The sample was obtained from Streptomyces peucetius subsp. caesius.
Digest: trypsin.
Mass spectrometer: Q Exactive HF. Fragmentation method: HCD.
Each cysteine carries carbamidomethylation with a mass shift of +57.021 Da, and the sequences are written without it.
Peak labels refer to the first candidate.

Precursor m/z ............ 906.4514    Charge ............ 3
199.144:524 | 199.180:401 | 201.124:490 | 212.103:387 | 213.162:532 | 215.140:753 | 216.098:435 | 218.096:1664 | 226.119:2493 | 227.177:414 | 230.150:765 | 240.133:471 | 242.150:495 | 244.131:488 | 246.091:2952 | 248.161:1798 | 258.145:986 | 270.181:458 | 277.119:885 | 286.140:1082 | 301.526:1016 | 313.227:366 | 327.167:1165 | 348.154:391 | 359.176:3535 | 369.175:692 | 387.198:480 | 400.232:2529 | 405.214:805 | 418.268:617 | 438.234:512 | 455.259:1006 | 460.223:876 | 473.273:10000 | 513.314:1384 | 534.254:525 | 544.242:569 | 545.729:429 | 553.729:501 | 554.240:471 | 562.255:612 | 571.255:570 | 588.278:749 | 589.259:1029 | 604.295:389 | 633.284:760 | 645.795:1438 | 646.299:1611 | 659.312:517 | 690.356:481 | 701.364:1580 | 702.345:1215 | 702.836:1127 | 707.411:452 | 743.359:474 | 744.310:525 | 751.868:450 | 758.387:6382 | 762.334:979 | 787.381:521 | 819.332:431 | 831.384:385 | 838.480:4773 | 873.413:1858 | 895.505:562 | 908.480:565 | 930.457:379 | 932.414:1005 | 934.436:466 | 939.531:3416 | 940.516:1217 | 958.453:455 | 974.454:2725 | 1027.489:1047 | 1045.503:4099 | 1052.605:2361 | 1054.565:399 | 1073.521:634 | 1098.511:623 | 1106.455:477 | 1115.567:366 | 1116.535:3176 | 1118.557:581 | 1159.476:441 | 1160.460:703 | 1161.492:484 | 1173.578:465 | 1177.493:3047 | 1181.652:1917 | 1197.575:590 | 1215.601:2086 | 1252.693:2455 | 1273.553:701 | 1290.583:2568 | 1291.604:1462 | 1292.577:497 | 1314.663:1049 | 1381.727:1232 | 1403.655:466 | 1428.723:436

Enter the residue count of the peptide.
27 amino acid residues.

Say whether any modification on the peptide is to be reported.
Yes. On the peptide: oxidation on M9.

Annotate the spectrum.
248.16 y2+; 473.27 y4+; 701.36 y6+; 758.39 y7+; 873.41 y8+; 974.45 y9+; 1045.50 y10+; 1116.54 y11+; 1215.60 y12+; 1314.66 y13+; 246.09 b2+; 359.18 b3+; 460.22 b4+; 588.28 b6+; 659.31 b7+; 787.38 b8+; 1106.46 b11+; 1177.49 b12+; 1290.58 b13+; 1403.66 b14+; 230.15 y2-H2O+; 455.26 y4-H2O+; 1027.49 y10-H2O+; 1098.51 y11-H2O+; 1197.58 y12-H2O+; 571.26 b6-NH3+; 1159.48 b12-H2O+; 1160.46 b12-NH3+; 1273.55 b13-NH3+; 218.10 a2+; 199.14 internal-VV; 199.18 internal-IL-CO; 213.16 internal-LV; 215.14 internal-IT; 226.12 internal-PQ; 227.18 internal-IL; 242.15 internal-GAI; 244.13 internal-AAT; 270.18 internal-VVA; 327.17 internal-PQT

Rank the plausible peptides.
- NMITGAAQM(ox)DGAILVVAATDGPMPQTK - 0.99

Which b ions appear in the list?
b2, b3, b4, b6, b7, b8, b11, b12, b13 and b14.

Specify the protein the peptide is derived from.
Elongation factor Tu (tuf, A0ABY6ICY7), residues 93 to 119.

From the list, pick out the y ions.
y2, y4, y6, y7, y8, y9, y10, y11, y12 and y13.